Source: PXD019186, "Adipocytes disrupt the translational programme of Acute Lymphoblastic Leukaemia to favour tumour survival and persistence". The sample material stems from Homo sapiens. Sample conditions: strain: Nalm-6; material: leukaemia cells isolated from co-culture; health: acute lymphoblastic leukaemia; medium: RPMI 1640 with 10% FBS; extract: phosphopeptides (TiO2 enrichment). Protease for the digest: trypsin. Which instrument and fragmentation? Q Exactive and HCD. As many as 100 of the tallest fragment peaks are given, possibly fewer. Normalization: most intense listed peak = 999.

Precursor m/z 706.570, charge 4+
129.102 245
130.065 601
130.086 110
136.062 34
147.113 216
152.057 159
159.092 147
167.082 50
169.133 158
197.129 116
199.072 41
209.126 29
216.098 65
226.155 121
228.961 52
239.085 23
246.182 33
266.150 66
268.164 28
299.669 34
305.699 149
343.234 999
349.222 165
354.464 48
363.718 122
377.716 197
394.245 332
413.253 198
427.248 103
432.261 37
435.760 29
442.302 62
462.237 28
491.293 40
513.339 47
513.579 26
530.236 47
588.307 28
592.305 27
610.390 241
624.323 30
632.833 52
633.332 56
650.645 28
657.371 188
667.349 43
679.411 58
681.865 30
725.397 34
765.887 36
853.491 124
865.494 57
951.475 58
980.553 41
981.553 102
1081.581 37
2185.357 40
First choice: GLKTLPSQS(+79.97)EMMAEIS(+79.97)KAQEEIDK
Estimated confidence: outside chance
Runners-up: GLKTLPS(+79.97)QSEMMAEIS(+79.97)KAQEEIDK (outside chance); GLKTLPS(+79.97)QS(+79.97)EMMAEISKAQEEIDK (outside chance)
Explained peaks under the best match: [(129.102, "y1-H2O"), (130.086, "y1-NH3"), (147.113, "y1"), (305.699, "b6^2"), (349.222, "b7^2"), (413.253, "b8^2"), (513.339, "b5"), (610.390, "b6"), (679.411, "b7-H2O")]